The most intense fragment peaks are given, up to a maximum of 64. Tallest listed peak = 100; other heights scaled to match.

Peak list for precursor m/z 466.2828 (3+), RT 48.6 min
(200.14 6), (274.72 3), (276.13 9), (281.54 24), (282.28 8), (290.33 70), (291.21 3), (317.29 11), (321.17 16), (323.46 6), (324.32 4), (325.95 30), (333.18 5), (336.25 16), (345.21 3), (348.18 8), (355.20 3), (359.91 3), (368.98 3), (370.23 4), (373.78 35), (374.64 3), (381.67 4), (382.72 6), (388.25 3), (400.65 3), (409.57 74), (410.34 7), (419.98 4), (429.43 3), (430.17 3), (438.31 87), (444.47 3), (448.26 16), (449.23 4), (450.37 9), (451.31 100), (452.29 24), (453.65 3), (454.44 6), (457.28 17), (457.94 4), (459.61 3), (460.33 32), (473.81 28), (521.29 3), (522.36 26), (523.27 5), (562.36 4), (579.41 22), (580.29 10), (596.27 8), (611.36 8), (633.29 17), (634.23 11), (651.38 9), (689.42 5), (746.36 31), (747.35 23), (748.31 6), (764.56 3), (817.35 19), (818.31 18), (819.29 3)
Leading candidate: (+304.21)-AQELEAK(+304.21) (confidence 55%); (+304.21)-QEALEAK(+304.21) (confidence 5%)
Measured neutral mass: 1395.827 Da
Assigned peaks (first sequence): 348.18 is a1; 373.78 is b4²⁺; 382.72 is y4²⁺; 438.31 is b5²⁺; 451.31 is y1; 452.29 is y1+i; 460.33 is prec-H2O³⁺; 473.81 is b6²⁺; 522.36 is y2; 523.27 is y2+i; 633.29 is b3; 651.38 is y3; 746.36 is b4; 764.56 is y4

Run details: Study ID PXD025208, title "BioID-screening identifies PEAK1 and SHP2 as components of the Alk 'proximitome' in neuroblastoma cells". Organism(s): Homo sapiens. Streptavidin pull-down of biotinylated proteins, on-bead LysC/trypsin digestion, TMTpro 16-plex labelling, high-pH reversed-phase fractionation into 5 fractions; nanoLC C18 on Orbitrap Fusion Lumos, SPS-MS3 reporter quantitation. The sample: strain: neuroblastoma cell line expressing inducible ALK-BirA*; material: cells; extract: streptavidin pull-down of biotinylated proteins. The protein sample was treated with trypsin for digestion. The peptide ions were fragmented by CID; the mass spectrometer was Orbitrap Fusion Lumos. Fragment tolerance: 0.5 m/z.